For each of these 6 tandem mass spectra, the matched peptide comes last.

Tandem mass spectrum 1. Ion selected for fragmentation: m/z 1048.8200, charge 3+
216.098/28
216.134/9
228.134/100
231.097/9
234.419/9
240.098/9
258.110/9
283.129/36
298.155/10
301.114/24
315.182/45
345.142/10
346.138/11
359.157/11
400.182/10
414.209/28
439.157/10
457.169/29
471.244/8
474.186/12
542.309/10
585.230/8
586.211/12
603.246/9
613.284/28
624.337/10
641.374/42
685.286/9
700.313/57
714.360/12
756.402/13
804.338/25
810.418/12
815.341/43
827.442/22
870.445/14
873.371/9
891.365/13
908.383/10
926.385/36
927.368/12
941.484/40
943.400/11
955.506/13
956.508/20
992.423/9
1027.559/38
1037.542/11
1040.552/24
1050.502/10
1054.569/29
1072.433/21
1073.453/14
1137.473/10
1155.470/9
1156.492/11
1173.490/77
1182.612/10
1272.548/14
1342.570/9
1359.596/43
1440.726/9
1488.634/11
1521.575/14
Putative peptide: VQWKVDNALQSGNSQESVTEQDSKDSTY picked at isotope +1, probability 0.90
PTMs: none | Monoisotopic mass: 3142.4327 Da
Fragment assignments: {"internal-QS": 216.098, "internal-SK": 216.134, "b2": 228.134, "internal-TE": 231.097, "internal-QE-18": 240.098, "internal-QE": 258.110, "y2": 283.129, "internal-DNA": 301.114, "internal-WK": 315.182, "internal-SQE": 345.142, "internal-SGNS": 346.138, "internal-TEQ": 359.157, "internal-VDNA": 400.182, "b3": 414.209, "b8^2": 471.244, "internal-TEQD": 474.186, "b4": 542.309, "y5": 613.284, "b5": 641.374, "y6": 700.313, "b6": 756.402, "y7": 815.341, "b7": 870.445, "y8-17": 926.385, "b8": 941.484, "y8": 943.400, "b9-17": 1037.542, "b9": 1054.569, "y9": 1072.433, "y10-18": 1155.470, "y10": 1173.490, "b10": 1182.612, "y11": 1272.548, "y12-17": 1342.570, "y12": 1359.596, "b13": 1440.726, "y13": 1488.634}

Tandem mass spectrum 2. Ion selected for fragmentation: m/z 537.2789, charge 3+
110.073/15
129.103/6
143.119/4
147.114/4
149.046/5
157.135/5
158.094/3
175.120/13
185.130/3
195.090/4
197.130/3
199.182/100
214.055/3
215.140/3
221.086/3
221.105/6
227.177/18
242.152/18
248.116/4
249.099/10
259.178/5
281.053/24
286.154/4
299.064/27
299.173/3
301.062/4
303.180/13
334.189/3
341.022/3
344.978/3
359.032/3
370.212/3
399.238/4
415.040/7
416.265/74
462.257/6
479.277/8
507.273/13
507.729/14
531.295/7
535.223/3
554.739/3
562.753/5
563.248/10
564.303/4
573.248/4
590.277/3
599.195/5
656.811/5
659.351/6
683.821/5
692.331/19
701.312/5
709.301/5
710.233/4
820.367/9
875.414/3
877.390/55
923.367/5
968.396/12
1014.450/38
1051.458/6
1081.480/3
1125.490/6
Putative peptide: LIAGIQHGC[Carbamidomethyl]Q[Deamidated]DIGAR, probability 0.99
PTMs: carbamidomethylation on C9 and deamidation on Q10 | Monoisotopic mass: 1608.8042 Da | Protein: Inosine-5'-monophosphate dehydrogenase 1 (IMPDH1, P20839)
Fragment assignments: {"immonium H": 110.073, "internal-IA-28": 157.135, "y1-17": 158.094, "y1": 175.120, "internal-IA": 185.130, "internal-HG": 195.090, "a2": 199.182, "b2": 227.177, "internal-IQ": 242.152, "y3-17": 286.154, "internal-GIQ": 299.173, "y3": 303.180, "internal-AGIQ": 370.212, "y4-17": 399.238, "y4": 416.265, "y9^2": 507.729, "y5": 531.295, "y10-18^2": 562.753, "y10-17^2": 563.248, "y12^2": 656.811, "y13-17^2": 683.821, "y13^2": 692.331, "y7": 820.367, "y8": 877.390, "y9": 1014.450, "y10-17": 1125.490}

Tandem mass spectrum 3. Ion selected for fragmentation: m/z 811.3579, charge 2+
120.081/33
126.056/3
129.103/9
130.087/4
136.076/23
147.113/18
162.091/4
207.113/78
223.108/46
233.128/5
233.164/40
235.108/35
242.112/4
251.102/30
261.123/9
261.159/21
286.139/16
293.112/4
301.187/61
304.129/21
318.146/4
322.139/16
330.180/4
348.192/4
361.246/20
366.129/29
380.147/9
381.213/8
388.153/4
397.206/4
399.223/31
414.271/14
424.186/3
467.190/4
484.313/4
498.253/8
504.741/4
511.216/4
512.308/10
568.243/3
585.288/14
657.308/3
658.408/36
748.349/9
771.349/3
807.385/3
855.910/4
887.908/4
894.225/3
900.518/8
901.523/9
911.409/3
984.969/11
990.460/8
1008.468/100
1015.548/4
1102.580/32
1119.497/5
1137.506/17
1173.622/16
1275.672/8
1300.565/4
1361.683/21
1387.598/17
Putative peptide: SFSYEPYYSTSYK, probability 0.99
PTMs: none | Monoisotopic mass: 1620.6984 Da | Protein: Neurofilament light polypeptide (NEFL, P07196)
Fragment assignments: {"immonium F": 120.081, "y1-18": 129.103, "y1-17": 130.087, "immonium Y": 136.076, "y1": 147.113, "a2": 207.113, "internal-SY-28": 223.108, "internal-PY-28": 233.128, "b2": 235.108, "internal-SY": 251.102, "internal-PY": 261.123, "internal-YE": 293.112, "b3-18": 304.129, "b3": 322.139, "internal-SYE": 380.147, "y3": 397.206, "internal-PYY": 424.186, "b4-18": 467.190, "y4": 498.253, "y8^2": 504.741, "internal-PYYS": 511.216, "y5": 585.288, "y6": 748.349, "y7": 911.409, "y8-18": 990.460, "y8": 1008.468, "y9-18": 1119.497, "y9": 1137.506, "y10": 1300.565, "y11": 1387.598}

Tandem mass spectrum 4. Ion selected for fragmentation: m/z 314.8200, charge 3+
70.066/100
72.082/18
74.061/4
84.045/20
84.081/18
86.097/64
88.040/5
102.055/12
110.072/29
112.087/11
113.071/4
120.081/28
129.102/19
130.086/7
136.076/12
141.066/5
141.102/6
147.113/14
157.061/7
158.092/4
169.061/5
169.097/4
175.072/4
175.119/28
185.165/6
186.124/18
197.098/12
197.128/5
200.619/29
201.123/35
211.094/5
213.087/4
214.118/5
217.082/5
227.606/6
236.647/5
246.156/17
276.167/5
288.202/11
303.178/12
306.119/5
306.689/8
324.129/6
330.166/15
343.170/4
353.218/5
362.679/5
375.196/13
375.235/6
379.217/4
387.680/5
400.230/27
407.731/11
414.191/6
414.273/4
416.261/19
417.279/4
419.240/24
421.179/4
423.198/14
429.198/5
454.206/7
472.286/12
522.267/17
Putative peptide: PADHFEAR, probability 0.99
PTMs: none | Monoisotopic mass: 941.4355 Da | Protein: Acireductone dioxygenase (ADI1, Q9BV57)
Fragment assignments: {"immonium P": 70.066, "immonium E-18": 84.045, "immonium D": 88.040, "immonium E": 102.055, "immonium H": 110.072, "immonium R-17": 112.087, "immonium F": 120.081, "a2": 141.102, "y1-17": 158.092, "b2": 169.097, "y1": 175.119, "b4^2": 211.094, "y2": 246.156, "internal-ADH": 324.129, "y5^2": 330.166, "y3": 375.196, "y6^2": 387.680, "y7-18^2": 414.191, "b4": 421.179, "y7^2": 423.198, "y4": 522.267}

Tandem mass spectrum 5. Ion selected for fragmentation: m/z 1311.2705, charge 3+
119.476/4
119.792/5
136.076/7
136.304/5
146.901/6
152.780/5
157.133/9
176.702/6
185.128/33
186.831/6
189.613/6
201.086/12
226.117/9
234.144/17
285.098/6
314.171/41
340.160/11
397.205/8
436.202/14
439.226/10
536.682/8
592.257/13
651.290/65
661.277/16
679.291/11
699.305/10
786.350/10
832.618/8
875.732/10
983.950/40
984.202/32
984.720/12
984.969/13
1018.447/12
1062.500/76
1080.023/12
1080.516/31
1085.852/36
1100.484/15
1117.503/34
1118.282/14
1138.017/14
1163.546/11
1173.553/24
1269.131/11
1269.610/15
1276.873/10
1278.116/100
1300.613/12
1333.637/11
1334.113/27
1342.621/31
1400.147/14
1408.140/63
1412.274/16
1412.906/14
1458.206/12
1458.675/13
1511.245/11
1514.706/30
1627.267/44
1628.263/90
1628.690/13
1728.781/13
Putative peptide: IAEYDSPQNVMEPLADFNLQNNQHTPNTVSQSDSK, probability 0.90
PTMs: none | Monoisotopic mass: 3930.7966 Da | Protein: tRNA (adenine(37)-N6)-methyltransferase (TRMO, Q9BU70)
Fragment assignments: {"immonium Y": 136.076, "a2": 157.133, "b2": 185.128, "internal-AE": 201.086, "internal-PQ": 226.117, "y2": 234.144, "b3": 314.171, "internal-PQN": 340.160, "internal-PLAD": 397.205, "y4": 436.202, "internal-PQNV": 439.226, "b5": 592.257, "y6": 651.290, "b6-18": 661.277, "b6": 679.291, "b9": 1018.447, "y10": 1062.500, "y19^2": 1080.023, "b10-17": 1100.484, "b10": 1117.503, "y11": 1163.546, "y23-17^2": 1269.610, "y23^2": 1278.116, "y12": 1300.613, "y24-18^2": 1333.637, "y24-17^2": 1334.113, "y24^2": 1342.621, "y25^2": 1408.140, "y27^2": 1514.706, "y29^2": 1627.267}

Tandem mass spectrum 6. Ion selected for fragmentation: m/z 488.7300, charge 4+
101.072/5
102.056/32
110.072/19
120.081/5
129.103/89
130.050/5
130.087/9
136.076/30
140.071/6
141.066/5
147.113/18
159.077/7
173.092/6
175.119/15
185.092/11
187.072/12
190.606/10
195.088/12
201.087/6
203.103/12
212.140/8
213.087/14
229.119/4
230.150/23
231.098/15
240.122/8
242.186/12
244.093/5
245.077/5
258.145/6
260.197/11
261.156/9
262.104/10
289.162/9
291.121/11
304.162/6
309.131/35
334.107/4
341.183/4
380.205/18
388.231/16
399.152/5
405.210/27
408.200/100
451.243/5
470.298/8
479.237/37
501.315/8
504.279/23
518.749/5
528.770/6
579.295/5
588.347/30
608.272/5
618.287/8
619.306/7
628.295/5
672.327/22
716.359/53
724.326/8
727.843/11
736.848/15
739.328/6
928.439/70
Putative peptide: HGNVAEGETKPDPDVTER picked at isotope +1, probability 0.90
PTMs: none | Monoisotopic mass: 1949.9079 Da | Protein: Hemopexin (HPX, P02790)
Fragment assignments: {"immonium E": 102.056, "immonium H": 110.072, "internal-EG-28": 159.077, "internal-AE-28": 173.092, "y1": 175.119, "internal-PD-28": 185.092, "internal-EG": 187.072, "b2": 195.088, "internal-AE": 201.087, "internal-ET-28": 203.103, "internal-TK-18": 212.140, "internal-PD": 213.087, "internal-TK": 230.150, "internal-ET": 231.098, "b5^2": 240.122, "b3-18": 291.121, "y2": 304.162, "b3": 309.131, "internal-KPD": 341.183, "a4": 380.205, "y3": 405.210, "b4": 408.200, "a5": 451.243, "b5": 479.237, "y4": 504.279, "y9^2": 528.770, "y10^2": 579.295, "b12^2": 618.287, "y5": 619.306, "y12^2": 672.327, "y6": 716.359, "b14^2": 724.326, "y13-18^2": 727.843, "y13^2": 736.848, "y8": 928.439}

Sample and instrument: Sample species: Homo sapiens. Dissociation method: HCD.